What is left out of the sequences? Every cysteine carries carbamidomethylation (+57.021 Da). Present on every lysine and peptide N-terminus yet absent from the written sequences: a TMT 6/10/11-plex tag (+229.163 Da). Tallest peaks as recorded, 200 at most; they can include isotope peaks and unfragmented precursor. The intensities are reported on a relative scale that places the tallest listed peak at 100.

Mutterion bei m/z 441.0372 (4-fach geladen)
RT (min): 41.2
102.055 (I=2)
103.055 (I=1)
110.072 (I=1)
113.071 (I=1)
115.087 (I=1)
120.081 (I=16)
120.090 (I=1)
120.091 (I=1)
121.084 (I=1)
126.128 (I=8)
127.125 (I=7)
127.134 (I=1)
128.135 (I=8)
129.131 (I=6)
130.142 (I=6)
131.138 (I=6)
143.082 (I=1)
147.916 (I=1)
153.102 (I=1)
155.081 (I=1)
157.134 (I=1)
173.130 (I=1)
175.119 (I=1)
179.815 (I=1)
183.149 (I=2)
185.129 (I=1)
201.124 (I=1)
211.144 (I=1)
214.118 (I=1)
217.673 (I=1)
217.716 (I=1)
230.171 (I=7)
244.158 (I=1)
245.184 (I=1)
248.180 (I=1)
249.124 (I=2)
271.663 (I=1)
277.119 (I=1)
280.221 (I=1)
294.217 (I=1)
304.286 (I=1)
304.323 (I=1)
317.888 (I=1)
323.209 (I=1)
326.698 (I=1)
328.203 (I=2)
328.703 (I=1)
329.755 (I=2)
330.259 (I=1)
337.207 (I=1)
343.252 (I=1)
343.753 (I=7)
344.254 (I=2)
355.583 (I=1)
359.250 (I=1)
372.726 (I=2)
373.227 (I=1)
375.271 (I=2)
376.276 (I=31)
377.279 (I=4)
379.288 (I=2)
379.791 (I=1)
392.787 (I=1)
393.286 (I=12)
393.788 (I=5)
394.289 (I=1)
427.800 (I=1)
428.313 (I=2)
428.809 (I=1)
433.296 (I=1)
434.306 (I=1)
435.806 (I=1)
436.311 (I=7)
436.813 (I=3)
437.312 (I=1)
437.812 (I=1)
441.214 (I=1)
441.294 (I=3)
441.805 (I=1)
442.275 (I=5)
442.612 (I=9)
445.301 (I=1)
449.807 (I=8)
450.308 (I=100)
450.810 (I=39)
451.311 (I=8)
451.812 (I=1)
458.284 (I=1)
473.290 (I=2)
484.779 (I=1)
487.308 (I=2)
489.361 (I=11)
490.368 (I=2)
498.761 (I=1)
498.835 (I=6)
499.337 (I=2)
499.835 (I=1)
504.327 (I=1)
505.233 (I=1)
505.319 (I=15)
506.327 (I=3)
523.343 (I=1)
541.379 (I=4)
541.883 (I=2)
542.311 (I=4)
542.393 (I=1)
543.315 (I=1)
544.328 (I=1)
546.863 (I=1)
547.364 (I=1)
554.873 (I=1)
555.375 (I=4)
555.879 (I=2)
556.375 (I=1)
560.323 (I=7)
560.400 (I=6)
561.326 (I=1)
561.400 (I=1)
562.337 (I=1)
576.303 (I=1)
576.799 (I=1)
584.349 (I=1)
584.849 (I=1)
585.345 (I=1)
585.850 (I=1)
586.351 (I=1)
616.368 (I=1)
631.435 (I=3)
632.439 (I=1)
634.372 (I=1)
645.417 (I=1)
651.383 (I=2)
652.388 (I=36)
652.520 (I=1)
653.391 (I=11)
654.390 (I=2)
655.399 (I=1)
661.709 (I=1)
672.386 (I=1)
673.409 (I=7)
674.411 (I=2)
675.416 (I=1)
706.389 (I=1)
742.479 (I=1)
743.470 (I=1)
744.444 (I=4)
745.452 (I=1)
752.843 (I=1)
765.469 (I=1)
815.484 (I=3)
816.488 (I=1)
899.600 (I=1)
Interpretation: KVVNPLFEK - near certain
Modifications: only the fixed ones
Backbone bonds with an ion: 8 of 8
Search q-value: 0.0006
Neutral mass: 1760.120 Da
Order not fixed by the main ion series: none
What each peak is: 102.055 Imm-E, 120.081 Imm-F, 121.084 Imm-F isotope, 126.128 tag reporter, 127.125 tag reporter, 127.134 tag reporter, 128.135 tag reporter, 129.131 tag reporter, 130.142 tag reporter, 131.138 tag reporter, 183.149 internal-PL-28, 211.144 internal-PL, 214.118 internal-VN, 230.171 tag ion, 244.158 y2-18(2+), 249.124 internal-FE-28, 277.119 internal-FE, 294.217 b1(2+), 326.698 y3(2+), 343.753 b2(2+), 344.254 b2(2+) isotope, 359.250 y1-17, 376.276 y1, 377.279 y1 isotope, 393.286 b3(2+), 393.788 b3(2+) isotope, 394.289 b3(2+) 2nd isotope, 450.308 b4(2+), 450.810 b4(2+) isotope, 451.311 b4(2+) 2nd isotope, 451.812 b4(2+) 3rd isotope, 487.308 y2-18, 498.835 b5(2+), 499.337 b5(2+) isotope, 499.835 b5(2+) 2nd isotope, 505.319 y2, 506.327 y2 isotope, 546.863 b6-17(2+), 547.364 b6-17(2+) isotope, 555.375 b6(2+), 555.879 b6(2+) isotope, 634.372 y3-18, 652.388 y3, 653.391 y3 isotope, 654.390 y3 2nd isotope, 765.469 y4

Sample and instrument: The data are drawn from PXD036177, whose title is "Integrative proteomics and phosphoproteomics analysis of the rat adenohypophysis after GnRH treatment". Sampled organism(s): Rattus norvegicus. Enzyme used for proteolysis: trypsin. For these measurements the instrument was Q Exactive HF and fragmentation was done by HCD.